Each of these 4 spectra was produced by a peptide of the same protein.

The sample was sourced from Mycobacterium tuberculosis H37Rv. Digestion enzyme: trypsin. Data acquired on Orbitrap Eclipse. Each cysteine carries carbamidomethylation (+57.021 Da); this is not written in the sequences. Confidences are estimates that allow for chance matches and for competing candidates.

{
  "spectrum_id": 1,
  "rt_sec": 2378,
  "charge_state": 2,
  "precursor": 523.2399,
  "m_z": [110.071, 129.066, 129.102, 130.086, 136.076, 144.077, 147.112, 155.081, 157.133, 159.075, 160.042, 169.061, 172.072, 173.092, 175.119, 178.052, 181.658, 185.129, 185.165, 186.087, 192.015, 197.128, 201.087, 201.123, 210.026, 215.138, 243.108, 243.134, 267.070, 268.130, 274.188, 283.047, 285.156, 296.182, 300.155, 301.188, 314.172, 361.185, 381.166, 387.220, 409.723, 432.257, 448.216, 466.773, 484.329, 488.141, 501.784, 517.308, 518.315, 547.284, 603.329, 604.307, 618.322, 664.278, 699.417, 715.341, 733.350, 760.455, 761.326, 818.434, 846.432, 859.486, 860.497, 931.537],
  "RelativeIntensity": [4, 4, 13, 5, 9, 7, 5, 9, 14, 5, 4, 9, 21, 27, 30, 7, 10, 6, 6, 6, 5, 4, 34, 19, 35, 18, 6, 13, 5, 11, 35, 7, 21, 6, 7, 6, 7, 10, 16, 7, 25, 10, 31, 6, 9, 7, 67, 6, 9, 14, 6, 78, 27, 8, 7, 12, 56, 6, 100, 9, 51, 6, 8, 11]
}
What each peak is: 175.119 (y1); 274.188 (y2); 664.278 (y5); 761.326 (y6); 381.166 (y6(2+)); 172.072 (b2); 285.156 (b3); 268.130 (b3-NH3); 144.077 (a2); 488.141 (internal-PCDD)
Match: NGIPCDDVR, 98%
Likely also present: AELEGVSADR, charge 2, m/z 523.76; its peaks: 201.087 (b2); 314.172 (b3); 361.185 (y3); 448.216 (y4); 547.284 (y5); 604.307 (y6); 733.350 (y7); 846.432 (y8)

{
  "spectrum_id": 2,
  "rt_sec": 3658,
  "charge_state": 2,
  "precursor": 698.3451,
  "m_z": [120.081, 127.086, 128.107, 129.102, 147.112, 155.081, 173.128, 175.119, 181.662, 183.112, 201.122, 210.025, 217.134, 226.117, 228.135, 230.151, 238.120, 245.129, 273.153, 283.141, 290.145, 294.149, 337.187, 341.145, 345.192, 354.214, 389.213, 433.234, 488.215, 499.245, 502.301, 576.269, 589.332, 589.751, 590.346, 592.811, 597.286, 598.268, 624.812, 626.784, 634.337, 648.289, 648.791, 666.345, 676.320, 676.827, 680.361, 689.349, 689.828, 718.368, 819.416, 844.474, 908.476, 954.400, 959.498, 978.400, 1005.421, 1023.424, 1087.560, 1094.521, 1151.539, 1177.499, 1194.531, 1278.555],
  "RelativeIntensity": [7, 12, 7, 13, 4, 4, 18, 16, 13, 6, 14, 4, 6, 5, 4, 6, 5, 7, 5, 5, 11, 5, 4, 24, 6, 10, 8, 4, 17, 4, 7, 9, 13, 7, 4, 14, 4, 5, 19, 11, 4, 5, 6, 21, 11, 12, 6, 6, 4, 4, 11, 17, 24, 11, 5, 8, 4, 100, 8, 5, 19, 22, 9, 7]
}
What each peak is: 147.112 (y1); 294.149 (y2); 597.286 (y5); 908.476 (y8); 1094.521 (y10); 1151.539 (y11); 624.812 (y12(2+)); 245.129 (b2); 488.215 (b5); 129.102 (y1-H2O); 230.151 (y2-CH4SO); 844.474 (y8-CH4SO); 959.498 (y9-CH4SO); 1087.560 (y11-CH4SO); 592.811 (y12-CH4SO(2+)); 217.134 (a2); 666.345 (prec-CH4SO(2+)); 689.349 (prec-H2O(2+)); 689.828 (prec-NH3(2+)); 120.081 (Imm-F)
Match: FPGADPTLTTTM[Oxidation]K, 99%

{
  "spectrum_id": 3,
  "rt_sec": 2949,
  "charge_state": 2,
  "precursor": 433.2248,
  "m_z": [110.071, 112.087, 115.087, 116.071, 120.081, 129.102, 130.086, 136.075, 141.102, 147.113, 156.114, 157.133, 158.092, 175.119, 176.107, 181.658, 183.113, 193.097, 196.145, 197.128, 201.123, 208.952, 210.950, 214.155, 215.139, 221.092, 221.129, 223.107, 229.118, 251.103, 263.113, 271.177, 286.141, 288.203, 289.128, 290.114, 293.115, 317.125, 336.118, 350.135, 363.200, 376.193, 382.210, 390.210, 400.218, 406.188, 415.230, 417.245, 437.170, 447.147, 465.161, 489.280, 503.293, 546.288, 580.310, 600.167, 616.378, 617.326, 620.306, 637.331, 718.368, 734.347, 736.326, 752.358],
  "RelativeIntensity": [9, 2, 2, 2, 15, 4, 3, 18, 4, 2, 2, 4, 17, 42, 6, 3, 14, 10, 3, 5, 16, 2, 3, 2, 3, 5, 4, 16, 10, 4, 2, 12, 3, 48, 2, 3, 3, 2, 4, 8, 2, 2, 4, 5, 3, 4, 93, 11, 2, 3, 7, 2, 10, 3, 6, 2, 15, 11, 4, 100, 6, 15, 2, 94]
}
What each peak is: 175.119 (y1); 288.203 (y2); 417.245 (y3); 580.310 (y4); 637.331 (y5); 752.358 (y6); 229.118 (b2); 286.141 (b3); 158.092 (y1-NH3); 271.177 (y2-NH3); 400.218 (y3-NH3); 620.306 (y5-NH3); 734.347 (y6-H2O); 201.123 (a2); 193.097 (internal-GY-CO); 221.092 (internal-GY); 293.115 (internal-YE); 336.118 (internal-DGY); 350.135 (internal-GYE); 465.161 (internal-DGYE); 112.087 (Imm-R-NH3); 136.075 (Imm-Y)
Match: IDGYEIR, 99%

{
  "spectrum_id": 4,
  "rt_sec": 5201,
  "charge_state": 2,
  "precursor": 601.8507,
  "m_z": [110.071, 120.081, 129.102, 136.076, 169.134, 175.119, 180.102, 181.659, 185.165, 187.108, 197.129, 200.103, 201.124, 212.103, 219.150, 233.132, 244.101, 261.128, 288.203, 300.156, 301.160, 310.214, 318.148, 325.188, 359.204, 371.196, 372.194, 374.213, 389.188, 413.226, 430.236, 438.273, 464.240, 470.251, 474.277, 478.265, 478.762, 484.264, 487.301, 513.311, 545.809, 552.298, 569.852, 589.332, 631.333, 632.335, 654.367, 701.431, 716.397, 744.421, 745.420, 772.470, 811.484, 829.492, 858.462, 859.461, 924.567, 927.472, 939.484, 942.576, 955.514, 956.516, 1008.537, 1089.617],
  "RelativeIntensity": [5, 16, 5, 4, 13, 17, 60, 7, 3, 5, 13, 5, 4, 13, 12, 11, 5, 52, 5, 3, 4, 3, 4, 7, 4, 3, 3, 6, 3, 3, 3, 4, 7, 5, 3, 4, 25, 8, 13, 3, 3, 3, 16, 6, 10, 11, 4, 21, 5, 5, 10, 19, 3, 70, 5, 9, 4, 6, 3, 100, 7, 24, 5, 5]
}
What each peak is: 175.119 (y1); 288.203 (y2); 487.301 (y4); 701.431 (y6); 772.470 (y7); 829.492 (y8); 942.576 (y9); 1089.617 (y10); 261.128 (b2); 374.213 (b3); 716.397 (b7); 811.484 (y8-H2O); 924.567 (y9-H2O); 197.129 (b2-CH4SO); 310.214 (b3-CH4SO); 413.226 (b4-H2O); 438.273 (b5-CH4SO); 484.264 (b5-H2O); 233.132 (a2); 569.852 (prec-CH4SO(2+)); 200.103 (internal-AQ); 318.148 (internal-M[Oxidation]LG); 389.188 (internal-M[Oxidation]LGA)
Match: IM[Oxidation]LGATIAQLR, 99%
Likely also present: VFPNLFATHR, charge 2, m/z 601.33; its peaks: 631.333 (y5); 744.421 (y6); 858.462 (y7); 955.514 (y8)

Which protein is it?
Carbamoyl phosphate synthase large chain (carB, P9WPK3).

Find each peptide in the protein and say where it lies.
FPGADPTLTTTMK (371-383), IMLGATIAQLR (882-892), NGIPCDDVR (1013-1021), IDGYEIR (1060-1066).

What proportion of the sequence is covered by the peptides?
The coverage comes to 40 of 1115 residues, or 4%.